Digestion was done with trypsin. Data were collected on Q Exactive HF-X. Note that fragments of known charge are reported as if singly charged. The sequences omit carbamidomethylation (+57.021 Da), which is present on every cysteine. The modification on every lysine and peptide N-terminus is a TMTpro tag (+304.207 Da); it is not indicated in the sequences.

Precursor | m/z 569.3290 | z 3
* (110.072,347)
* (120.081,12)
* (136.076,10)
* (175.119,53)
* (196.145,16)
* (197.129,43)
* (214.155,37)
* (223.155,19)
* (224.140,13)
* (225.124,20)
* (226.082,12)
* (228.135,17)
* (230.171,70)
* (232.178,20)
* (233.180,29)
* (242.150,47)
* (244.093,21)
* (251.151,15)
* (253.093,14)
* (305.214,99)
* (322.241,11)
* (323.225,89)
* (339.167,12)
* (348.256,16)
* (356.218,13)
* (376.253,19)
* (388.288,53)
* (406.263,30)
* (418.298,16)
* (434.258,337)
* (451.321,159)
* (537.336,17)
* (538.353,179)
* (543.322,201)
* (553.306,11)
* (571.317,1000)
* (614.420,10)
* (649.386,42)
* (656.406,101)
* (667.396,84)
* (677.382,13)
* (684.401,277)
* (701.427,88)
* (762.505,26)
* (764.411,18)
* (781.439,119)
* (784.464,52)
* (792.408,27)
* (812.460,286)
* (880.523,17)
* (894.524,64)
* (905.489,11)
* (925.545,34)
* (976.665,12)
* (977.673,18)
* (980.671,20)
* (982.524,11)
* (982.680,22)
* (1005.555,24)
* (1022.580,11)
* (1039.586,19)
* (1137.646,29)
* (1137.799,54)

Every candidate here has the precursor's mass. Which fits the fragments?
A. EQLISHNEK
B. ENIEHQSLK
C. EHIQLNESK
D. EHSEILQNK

C: EHIQLNESK.

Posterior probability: 0.99
Peak identities:
mz,ion
110.072,Imm-H
214.155,internal IQ-CO
223.155,internal HI-CO
226.082,internal NE-H2O
228.135,internal LN
242.150,internal IQ
244.093,internal NE
251.151,internal HI
305.214,whole tag
406.263,a1
434.258,b1
451.321,y1
538.353,y2
543.322,a2
553.306,b2-H2O
571.317,b2
649.386,y3-H2O
656.406,a3
667.396,y3
684.401,b3
764.411,y4-NH3
781.439,y4
784.464,a4
812.460,b4
894.524,y5
925.545,b5
1005.555,y6-NH3
1022.580,y6
1039.586,b6